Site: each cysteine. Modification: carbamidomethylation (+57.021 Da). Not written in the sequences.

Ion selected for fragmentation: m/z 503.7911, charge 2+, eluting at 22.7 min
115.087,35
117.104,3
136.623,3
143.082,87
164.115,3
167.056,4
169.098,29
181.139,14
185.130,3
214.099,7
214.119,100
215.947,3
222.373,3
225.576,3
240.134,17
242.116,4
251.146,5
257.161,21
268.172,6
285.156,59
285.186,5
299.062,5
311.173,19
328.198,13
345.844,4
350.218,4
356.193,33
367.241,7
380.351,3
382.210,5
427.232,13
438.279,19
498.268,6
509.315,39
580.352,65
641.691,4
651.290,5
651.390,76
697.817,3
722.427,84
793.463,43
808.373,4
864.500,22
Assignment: AAAAAAAAAVSR(+6.02)
Estimated confidence: very high, 99%
Formula: C35[13C]6H73N15O14
Share of listed intensity explained: 84%
Bond coverage: 10 of 11
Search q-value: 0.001
Protein's organism: Homo sapiens
Order not shown by the fragments: none
Marked peaks: a_2+ (115.087); b_2+ (143.082); y_1-NH3+ (164.115); y_1+ (181.139); b_3+ (214.119); y_2-NH3+ (251.146); a_4+ (257.161); y_2+ (268.172); b_4+ (285.156); a_5+ (328.198); b_5+ (356.193); y_3+ (367.241); b_6+ (427.232); y_4+ (438.279); b_7+ (498.268); y_5+ (509.315); y_6+ (580.352); y_7+ (651.390); y_8+ (722.427); y_9+ (793.463); y_10+ (864.500)

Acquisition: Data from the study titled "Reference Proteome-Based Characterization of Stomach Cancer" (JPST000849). Derived from Homo sapiens. Recorded for this sample: strain: SNU-5; material: cells; health: stomach cancer; fraction: fraction 7. Digested with trypsin. Instrument: Q Exactive, HCD.